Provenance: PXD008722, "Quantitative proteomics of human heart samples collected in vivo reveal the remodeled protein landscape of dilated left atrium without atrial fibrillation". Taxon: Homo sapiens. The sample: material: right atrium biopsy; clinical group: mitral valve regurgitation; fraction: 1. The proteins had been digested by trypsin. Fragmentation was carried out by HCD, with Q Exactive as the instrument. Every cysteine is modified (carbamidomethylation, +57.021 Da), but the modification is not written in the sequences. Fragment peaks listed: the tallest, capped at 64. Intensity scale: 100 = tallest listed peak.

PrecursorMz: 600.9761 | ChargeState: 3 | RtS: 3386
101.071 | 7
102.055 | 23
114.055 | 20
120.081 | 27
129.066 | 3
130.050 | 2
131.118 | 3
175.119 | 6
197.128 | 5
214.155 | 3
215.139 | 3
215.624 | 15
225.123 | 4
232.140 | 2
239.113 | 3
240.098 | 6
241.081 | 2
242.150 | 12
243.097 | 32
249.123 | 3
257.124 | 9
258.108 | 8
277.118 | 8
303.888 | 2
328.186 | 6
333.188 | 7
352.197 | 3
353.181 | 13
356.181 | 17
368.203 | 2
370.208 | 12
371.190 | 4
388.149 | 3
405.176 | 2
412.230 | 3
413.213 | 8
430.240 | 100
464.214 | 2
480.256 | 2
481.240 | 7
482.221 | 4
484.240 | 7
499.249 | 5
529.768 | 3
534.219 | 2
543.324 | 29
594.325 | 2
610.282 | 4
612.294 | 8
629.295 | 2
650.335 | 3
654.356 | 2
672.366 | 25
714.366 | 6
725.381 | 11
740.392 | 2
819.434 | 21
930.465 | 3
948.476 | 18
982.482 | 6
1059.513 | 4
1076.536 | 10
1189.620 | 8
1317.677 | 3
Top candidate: (ac)-AELQQLQEFEIPTGR
P(correct): 0.99
Not ruled out: none
Modifications: acetylation on the N-terminus
Mass error: +0.6 ppm
Intensity explained: 90%
Bonds covered: 14 of 14
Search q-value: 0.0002
Source protein: ABI gene family member 3 (ABI3, Q9P2A4)
Residues: 2-16
Order not fixed by the main ion series: none
Peak identities: 101.071 immonium Q; 102.055 immonium E; 114.055 b_1; 120.081 immonium F; 175.119 y_1; 214.155 internal LQ-CO; 215.624 y_4^2; 232.140 y_2; 240.098 internal QE-H2O; 242.150 internal LQ; 243.097 b_2; 249.123 internal EF-CO; 257.124 internal QQ; 258.108 internal QE; 277.118 internal EF; 328.186 a_3; 333.188 y_3; 353.181 internal ELQ-H2O; 356.181 b_3; 370.208 internal LQQ; 371.190 internal ELQ; 405.176 internal QEF; 412.230 y_4-H2O; 413.213 y_4-NH3; 430.240 y_4; 484.240 b_4; 499.249 internal ELQQ; 529.768 y_9-H2O^2; 534.219 internal QEFE; 543.324 y_5; 612.294 b_5; 650.335 y_11-H2O^2; 654.356 y_6-H2O; 672.366 y_6; 714.366 y_12-H2O^2; 725.381 b_6; 819.434 y_7; 930.465 y_8-H2O; 948.476 y_8; 982.482 b_8; 1059.513 y_9-NH3; 1076.536 y_9; 1189.620 y_10; 1317.677 y_11